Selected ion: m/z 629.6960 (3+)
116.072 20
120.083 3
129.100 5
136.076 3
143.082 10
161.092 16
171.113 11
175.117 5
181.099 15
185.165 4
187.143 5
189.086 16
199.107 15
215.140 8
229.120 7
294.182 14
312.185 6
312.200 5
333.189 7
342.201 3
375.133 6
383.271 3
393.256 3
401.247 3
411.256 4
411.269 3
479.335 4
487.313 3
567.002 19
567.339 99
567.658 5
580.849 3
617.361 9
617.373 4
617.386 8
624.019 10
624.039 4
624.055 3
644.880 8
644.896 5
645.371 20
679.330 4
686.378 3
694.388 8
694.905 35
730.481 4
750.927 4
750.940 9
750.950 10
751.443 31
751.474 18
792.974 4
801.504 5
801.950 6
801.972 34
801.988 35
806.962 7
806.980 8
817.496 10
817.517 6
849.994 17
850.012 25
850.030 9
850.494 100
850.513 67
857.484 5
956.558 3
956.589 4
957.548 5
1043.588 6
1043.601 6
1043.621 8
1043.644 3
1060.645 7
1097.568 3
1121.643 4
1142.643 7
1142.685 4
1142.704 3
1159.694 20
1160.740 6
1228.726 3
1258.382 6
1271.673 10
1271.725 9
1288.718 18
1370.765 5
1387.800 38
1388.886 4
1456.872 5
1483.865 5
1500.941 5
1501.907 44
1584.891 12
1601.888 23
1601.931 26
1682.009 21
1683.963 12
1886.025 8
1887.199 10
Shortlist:
* STPTLVEVSRSLGKVGTR | 0.99
PTMs: none; Chemical formula: C80H143N25O27; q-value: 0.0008; Protein match: Albumin (ALB, P02769); Protein's organism: Bos taurus; Stretches of unproven order: S1-T2, V8-R10, S11-L12, G13-V15, G16-T17
Marked peaks: y13 (1387.800), y15 (1601.931), y11 (1159.694), y16+++ (567.002), y12 (1288.718), y16++ (849.994), b2 (189.086), a2 (161.092), y15-NH3 (1584.891), y14++ (750.950), precursor-NH3+++ (624.019), y8 (817.496), y12-NH3 (1271.725), y12++ (644.880), y3 (333.189), y10-NH3 (1043.601), y1 (175.117), y14-NH3 (1483.865), y13-NH3 (1370.765), y6 (617.373), y11-NH3 (1142.685), internal LVE (342.201), y9-NH3 (956.558)

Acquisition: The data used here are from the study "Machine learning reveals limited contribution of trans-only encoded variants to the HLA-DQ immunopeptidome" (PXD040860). Sample organism: Homo sapiens. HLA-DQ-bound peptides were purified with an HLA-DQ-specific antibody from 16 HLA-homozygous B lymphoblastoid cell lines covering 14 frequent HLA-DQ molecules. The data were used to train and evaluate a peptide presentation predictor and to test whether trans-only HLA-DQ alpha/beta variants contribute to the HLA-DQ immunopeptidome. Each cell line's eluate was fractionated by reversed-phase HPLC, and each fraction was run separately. Sample details: run type: fraction series; strain: IHW09043; material: HLA-homozygous B lymphoblastoid cells; medium: RPMI with 15% fetal bovine serum and sodium pyruvate; extract: HLA-DQ-bound peptides (SPVL3 antibody affinity eluate); fraction: RP-HPLC fraction 22. Data were acquired on peptides that had not been treated with a protease. The measurements were made on TripleTOF 5600.